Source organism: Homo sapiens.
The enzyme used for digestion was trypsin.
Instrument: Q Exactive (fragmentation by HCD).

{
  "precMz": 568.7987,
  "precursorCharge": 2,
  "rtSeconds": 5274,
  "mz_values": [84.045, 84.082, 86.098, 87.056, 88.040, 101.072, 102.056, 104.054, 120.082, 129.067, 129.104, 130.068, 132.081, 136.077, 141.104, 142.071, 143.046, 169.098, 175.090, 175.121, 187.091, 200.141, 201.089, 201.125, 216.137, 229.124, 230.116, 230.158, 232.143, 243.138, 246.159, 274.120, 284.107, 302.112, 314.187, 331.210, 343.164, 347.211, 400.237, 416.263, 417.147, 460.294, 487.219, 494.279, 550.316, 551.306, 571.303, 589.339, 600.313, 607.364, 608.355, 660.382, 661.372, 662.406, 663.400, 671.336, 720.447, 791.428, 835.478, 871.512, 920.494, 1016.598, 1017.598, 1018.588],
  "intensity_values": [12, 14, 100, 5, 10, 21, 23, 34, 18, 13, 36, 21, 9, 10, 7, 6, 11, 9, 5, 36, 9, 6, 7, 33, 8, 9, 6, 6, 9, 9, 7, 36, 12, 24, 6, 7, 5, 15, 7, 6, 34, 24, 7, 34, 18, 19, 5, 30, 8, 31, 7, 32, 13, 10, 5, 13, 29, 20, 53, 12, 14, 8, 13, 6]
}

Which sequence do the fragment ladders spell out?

The precursor at m/z 568.7987 with charge 2+ has a neutral mass of 1135.583 Da.

y series, read from the C-terminus, beginning at water plus a proton (19.018):
y1 175.121: +156.103 = R
y2 232.143: +57.022 = G
y3 331.210: +99.067 = V
y4 494.279: +163.069 = Y
y5 607.364: +113.085 = L/I
y6 720.447: +113.083 = L/I
y7 835.478: +115.031 = D
Mass difference, last y ion to MH+: 301.11 = tentatively D + W, order unknown

b ladder from the N-terminus, baseline proton = 1.007:
b2 302.112: +301.105 = tentatively D + W, order unknown
b3 417.147: +115.035 = D

Together the steps give <gap 301.105>DLLYVGR, with each open stretch written as its mass. Read L as L or I.

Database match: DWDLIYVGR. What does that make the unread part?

DW accounts for the 301.105 gap (calc. 301.106).
Whole peptide: calculated 1135.566 Da, measured 1135.583.

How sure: near certain
Interpreted peaks: 86.098 = Imm-L/I, 88.040 = a1, 136.077 = Imm-Y, 175.121 = y1, 232.143 = y2, 274.120 = a2, 284.107 = b2-H2O, 302.112 = b2, 314.187 = y3-NH3, 331.210 = y3, 417.147 = b3, 494.279 = y4, 607.364 = y5, 720.447 = y6, 835.478 = y7